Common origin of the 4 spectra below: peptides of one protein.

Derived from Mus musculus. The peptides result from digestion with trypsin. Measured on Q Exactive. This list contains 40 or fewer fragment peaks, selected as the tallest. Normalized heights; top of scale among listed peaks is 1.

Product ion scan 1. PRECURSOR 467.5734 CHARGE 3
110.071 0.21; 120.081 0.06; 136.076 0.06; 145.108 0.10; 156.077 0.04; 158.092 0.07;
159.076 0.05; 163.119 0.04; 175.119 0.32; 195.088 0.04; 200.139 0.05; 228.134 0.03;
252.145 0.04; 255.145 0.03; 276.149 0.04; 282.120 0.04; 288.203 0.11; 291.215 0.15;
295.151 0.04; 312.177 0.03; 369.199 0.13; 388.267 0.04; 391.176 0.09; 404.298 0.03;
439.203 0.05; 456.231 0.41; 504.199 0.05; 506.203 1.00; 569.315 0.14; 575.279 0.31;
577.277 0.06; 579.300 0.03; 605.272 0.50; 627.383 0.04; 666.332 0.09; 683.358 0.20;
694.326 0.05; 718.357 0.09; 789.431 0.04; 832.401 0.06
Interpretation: [+144.1021]-MDDVINISGHR
Conf.: confident, 99%
Ion assignments:
110.071 0.21 = immonium H; 120.081 0.06 = ?; 136.076 0.06 = ?; 145.108 0.10 = tag ion; 156.077 0.04 = ?; 158.092 0.07 = y1-NH3;
159.076 0.05 = ?; 163.119 0.04 = ?; 175.119 0.32 = y1; 195.088 0.04 = internal-GH; 200.139 0.05 = internal-IN-CO; 228.134 0.03 = internal-IN;
252.145 0.04 = ?; 255.145 0.03 = ?; 276.149 0.04 = b1; 282.120 0.04 = internal-SGH; 288.203 0.11 = ?; 291.215 0.15 = ?;
295.151 0.04 = y2-NH3; 312.177 0.03 = y2; 369.199 0.13 = y3; 388.267 0.04 = ?; 391.176 0.09 = b2; 404.298 0.03 = ?;
439.203 0.05 = y4-NH3; 456.231 0.41 = y4; 504.199 0.05 = ?; 506.203 1.00 = b3; 569.315 0.14 = y5; 575.279 0.31 = ?;
577.277 0.06 = a4; 579.300 0.03 = ?; 605.272 0.50 = b4; 627.383 0.04 = ?; 666.332 0.09 = y6-NH3; 683.358 0.20 = y6;
694.326 0.05 = ?; 718.357 0.09 = b5; 789.431 0.04 = ?; 832.401 0.06 = b6

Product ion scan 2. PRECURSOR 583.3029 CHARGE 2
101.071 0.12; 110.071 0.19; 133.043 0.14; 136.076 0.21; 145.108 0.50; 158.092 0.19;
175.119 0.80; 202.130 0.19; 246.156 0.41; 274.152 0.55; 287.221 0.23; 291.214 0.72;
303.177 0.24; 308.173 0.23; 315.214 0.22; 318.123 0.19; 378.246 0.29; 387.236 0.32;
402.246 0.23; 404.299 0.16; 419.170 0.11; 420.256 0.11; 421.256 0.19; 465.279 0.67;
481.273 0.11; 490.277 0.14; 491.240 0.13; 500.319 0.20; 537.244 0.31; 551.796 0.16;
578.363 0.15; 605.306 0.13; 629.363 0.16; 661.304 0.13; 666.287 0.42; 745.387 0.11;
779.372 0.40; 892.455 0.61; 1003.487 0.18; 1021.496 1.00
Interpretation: [+144.1021]-ELLETTC[+57.0215]R
Conf.: confident, 99%
Ion assignments:
101.071 0.12 = ?; 110.071 0.19 = ?; 133.043 0.14 = immonium C(cam); 136.076 0.21 = ?; 145.108 0.50 = tag ion; 158.092 0.19 = y1-NH3;
175.119 0.80 = y1; 202.130 0.19 = ?; 246.156 0.41 = a1; 274.152 0.55 = b1; 287.221 0.23 = ?; 291.214 0.72 = ?;
303.177 0.24 = ?; 308.173 0.23 = ?; 315.214 0.22 = ?; 318.123 0.19 = y2-NH3; 378.246 0.29 = ?; 387.236 0.32 = b2;
402.246 0.23 = ?; 404.299 0.16 = ?; 419.170 0.11 = y3-NH3; 420.256 0.11 = ?; 421.256 0.19 = ?; 465.279 0.67 = ?;
481.273 0.11 = ?; 490.277 0.14 = ?; 491.240 0.13 = ?; 500.319 0.20 = b3; 537.244 0.31 = y4; 551.796 0.16 = ?;
578.363 0.15 = ?; 605.306 0.13 = ?; 629.363 0.16 = b4; 661.304 0.13 = ?; 666.287 0.42 = y5; 745.387 0.11 = ?;
779.372 0.40 = y6; 892.455 0.61 = y7; 1003.487 0.18 = ?; 1021.496 1.00 = ?

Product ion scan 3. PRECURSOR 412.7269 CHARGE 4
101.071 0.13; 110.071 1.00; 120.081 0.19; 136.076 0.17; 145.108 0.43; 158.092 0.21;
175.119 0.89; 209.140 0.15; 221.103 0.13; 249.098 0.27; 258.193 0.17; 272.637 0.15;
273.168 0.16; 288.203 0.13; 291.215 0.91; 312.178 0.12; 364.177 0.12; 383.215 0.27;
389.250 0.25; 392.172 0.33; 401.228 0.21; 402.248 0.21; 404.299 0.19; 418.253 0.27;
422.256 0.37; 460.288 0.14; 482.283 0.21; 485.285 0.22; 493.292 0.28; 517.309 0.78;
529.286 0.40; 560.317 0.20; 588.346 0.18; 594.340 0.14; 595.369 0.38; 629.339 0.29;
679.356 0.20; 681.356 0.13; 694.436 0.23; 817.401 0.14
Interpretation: [+144.1021]-SC[+57.0215]PTVQHVLVAHR
Conf.: confident, 99%
Ion assignments:
101.071 0.13 = immonium Q; 110.071 1.00 = immonium H; 120.081 0.19 = ?; 136.076 0.17 = ?; 145.108 0.43 = tag ion; 158.092 0.21 = y1-NH3;
175.119 0.89 = y1; 209.140 0.15 = ?; 221.103 0.13 = ?; 249.098 0.27 = ?; 258.193 0.17 = ?; 272.637 0.15 = ?;
273.168 0.16 = ?; 288.203 0.13 = ?; 291.215 0.91 = ?; 312.178 0.12 = y2; 364.177 0.12 = a2; 383.215 0.27 = y3;
389.250 0.25 = ?; 392.172 0.33 = b2; 401.228 0.21 = ?; 402.248 0.21 = ?; 404.299 0.19 = ?; 418.253 0.27 = ?;
422.256 0.37 = ?; 460.288 0.14 = ?; 482.283 0.21 = y4; 485.285 0.22 = ?; 493.292 0.28 = ?; 517.309 0.78 = ?;
529.286 0.40 = ?; 560.317 0.20 = ?; 588.346 0.18 = ?; 594.340 0.14 = ?; 595.369 0.38 = y5; 629.339 0.29 = ?;
679.356 0.20 = ?; 681.356 0.13 = ?; 694.436 0.23 = y6; 817.401 0.14 = b6

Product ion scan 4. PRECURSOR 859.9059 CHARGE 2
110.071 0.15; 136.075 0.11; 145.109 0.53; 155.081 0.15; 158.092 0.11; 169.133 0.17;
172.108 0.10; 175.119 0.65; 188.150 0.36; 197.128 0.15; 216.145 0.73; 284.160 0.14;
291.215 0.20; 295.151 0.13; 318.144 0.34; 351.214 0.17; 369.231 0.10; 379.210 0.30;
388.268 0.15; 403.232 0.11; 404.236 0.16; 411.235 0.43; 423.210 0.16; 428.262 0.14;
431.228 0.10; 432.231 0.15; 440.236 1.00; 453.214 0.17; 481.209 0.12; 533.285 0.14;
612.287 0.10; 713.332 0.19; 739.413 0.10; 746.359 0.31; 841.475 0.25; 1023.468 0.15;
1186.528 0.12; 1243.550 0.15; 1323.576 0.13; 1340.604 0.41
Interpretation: [+144.1021]-AYPGYYFTGDGAHR
Conf.: confident, 99%
Ion assignments:
110.071 0.15 = immonium H; 136.075 0.11 = immonium Y; 145.109 0.53 = tag ion; 155.081 0.15 = internal-PG; 158.092 0.11 = y1-NH3; 169.133 0.17 = ?;
172.108 0.10 = ?; 175.119 0.65 = y1; 188.150 0.36 = a1; 197.128 0.15 = ?; 216.145 0.73 = b1; 284.160 0.14 = ?;
291.215 0.20 = ?; 295.151 0.13 = y2-NH3; 318.144 0.34 = internal-YPG; 351.214 0.17 = a2; 369.231 0.10 = ?; 379.210 0.30 = b2;
388.268 0.15 = ?; 403.232 0.11 = ?; 404.236 0.16 = ?; 411.235 0.43 = ?; 423.210 0.16 = y4-NH3; 428.262 0.14 = ?;
431.228 0.10 = ?; 432.231 0.15 = ?; 440.236 1.00 = y4; 453.214 0.17 = ?; 481.209 0.12 = internal-YPGY; 533.285 0.14 = b4;
612.287 0.10 = y6; 713.332 0.19 = y7; 739.413 0.10 = ?; 746.359 0.31 = ?; 841.475 0.25 = ?; 1023.468 0.15 = y9;
1186.528 0.12 = y10; 1243.550 0.15 = y11; 1323.576 0.13 = y12-NH3; 1340.604 0.41 = y12

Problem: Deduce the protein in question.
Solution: Acetyl-coenzyme A synthetase 2-like, mitochondrial (Acss1, Q99NB1).

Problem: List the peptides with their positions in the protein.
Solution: ELLETTCR (138-145), SCPTVQHVLVAHR (234-246), AYPGYYFTGDGAHR (517-530), MDDVINISGHR (542-552).

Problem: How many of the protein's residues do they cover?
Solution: 7% of the sequence (46 out of 682 residues).